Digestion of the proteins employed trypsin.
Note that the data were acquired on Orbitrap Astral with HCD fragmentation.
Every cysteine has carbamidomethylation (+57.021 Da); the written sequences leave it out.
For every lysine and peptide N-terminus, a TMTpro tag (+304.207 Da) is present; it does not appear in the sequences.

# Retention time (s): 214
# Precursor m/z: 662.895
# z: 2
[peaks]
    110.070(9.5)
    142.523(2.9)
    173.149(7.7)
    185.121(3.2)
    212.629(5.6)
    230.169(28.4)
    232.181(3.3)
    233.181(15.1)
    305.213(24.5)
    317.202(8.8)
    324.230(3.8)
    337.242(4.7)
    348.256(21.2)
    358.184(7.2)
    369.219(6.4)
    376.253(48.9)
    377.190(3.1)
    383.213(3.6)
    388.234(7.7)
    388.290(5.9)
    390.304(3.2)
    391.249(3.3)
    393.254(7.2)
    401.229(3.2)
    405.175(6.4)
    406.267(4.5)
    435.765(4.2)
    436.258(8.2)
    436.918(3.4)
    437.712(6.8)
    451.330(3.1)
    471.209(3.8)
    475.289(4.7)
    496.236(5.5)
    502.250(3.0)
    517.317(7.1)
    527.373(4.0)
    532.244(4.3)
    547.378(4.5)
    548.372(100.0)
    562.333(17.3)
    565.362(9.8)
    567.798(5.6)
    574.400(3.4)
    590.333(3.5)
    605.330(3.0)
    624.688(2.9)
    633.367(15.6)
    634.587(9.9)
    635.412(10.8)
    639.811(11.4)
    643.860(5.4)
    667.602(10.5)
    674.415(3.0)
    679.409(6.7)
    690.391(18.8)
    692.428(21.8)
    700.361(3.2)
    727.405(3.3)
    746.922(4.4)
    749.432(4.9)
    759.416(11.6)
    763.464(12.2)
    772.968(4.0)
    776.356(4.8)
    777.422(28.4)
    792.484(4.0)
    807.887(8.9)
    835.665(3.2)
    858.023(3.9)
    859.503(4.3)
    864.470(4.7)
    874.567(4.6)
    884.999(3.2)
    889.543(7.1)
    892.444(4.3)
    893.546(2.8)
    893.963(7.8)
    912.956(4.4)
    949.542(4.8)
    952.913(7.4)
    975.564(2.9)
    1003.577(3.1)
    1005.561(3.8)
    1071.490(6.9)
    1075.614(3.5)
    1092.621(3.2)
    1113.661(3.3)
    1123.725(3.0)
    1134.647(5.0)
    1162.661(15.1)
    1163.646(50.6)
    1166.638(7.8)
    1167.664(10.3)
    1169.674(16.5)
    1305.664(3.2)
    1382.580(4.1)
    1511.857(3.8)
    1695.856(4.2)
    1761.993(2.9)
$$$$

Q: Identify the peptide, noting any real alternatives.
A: AWAGSPK
Conf.: high

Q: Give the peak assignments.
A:
548.372 → y2
635.412 → y3
692.428 → y4
763.464 → y5
949.542 → y6
376.253 → b1
562.333 → b2
633.367 → b3
690.391 → b4
777.422 → b5
674.415 → y4-H2O
759.416 → b5-H2O
348.256 → a1
749.432 → a5
305.213 → cleaved tag

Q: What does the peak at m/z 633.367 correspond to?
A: Peak at m/z 633.367, assigned b3: the first 3 residues (AWA), charge 1+.